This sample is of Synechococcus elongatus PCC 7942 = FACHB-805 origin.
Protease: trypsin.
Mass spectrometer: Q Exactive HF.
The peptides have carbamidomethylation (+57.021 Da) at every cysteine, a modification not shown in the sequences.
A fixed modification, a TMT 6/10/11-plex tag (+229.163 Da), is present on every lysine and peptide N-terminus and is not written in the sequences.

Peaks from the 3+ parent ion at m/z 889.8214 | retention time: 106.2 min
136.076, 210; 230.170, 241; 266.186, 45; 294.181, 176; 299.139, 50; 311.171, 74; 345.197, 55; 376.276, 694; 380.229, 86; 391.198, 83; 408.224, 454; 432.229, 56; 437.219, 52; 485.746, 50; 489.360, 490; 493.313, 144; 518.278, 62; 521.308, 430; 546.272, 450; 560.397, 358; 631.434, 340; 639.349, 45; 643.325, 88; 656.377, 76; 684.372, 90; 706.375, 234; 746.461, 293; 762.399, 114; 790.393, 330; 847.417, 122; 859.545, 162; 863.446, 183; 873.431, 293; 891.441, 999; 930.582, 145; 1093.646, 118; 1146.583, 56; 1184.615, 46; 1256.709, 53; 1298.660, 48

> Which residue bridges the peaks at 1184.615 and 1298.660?
Peak-to-peak difference 114.045; matches asparagine (N), residue mass 114.043.

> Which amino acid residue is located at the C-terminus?
It is lysine (K).

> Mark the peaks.
376.276 y1; 489.360 y2; 560.397 y3; 631.434 y4; 746.461 y5; 859.545 y6; 930.582 y7; 1093.646 y8; 1256.709 y9; 345.197 b1; 432.229 b2; 546.272 b3; 643.325 b4; 790.393 b5; 891.441 b6; 1184.615 b9; 1298.660 b10; 873.431 b6-18; 518.278 a3; 762.399 a5; 863.446 a6; 294.181 PPV internal; 311.171 PVN internal; 391.198 NLY internal; 408.224 PPVN internal; 521.308 PPVNL internal; 639.349 PFTPPV internal; 684.372 PPVNLY internal; 136.076 immonium Y; 230.170 whole tag

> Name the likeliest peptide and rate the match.
* DSNPFTPPVNLYYALDAALK 0.99

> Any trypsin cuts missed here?
No missed sites.